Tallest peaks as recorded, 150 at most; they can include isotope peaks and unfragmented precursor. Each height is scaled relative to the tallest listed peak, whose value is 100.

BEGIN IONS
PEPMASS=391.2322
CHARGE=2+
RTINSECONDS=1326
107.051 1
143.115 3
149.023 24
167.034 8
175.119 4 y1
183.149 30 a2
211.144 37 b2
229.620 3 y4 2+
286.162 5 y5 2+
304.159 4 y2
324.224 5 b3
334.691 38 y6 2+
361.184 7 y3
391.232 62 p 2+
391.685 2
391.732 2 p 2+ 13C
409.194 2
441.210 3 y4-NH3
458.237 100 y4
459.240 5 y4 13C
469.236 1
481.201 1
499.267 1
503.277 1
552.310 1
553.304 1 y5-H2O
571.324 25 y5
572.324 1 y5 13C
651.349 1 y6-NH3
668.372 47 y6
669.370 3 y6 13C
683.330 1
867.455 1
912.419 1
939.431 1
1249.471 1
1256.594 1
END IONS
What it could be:
1. IPIPGER	high
Precursor mass error: +0.6 ppm | Intensity explained: 88% | Organism: Cicer arietinum

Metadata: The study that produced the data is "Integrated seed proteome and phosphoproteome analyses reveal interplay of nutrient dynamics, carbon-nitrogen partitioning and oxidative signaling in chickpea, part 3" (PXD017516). Sample from Cicer arietinum. Phosphoproteome study of chickpea seeds across three sequential developmental phases (nutrient synthesis, accumulation and utilization), spanning the photoheterotrophic developing seed to mature and germinating seeds. TiO2-enriched phosphopeptides from each phase were analysed in triplicate. The protease used was trypsin. Acquisition instrument: TripleTOF 6600.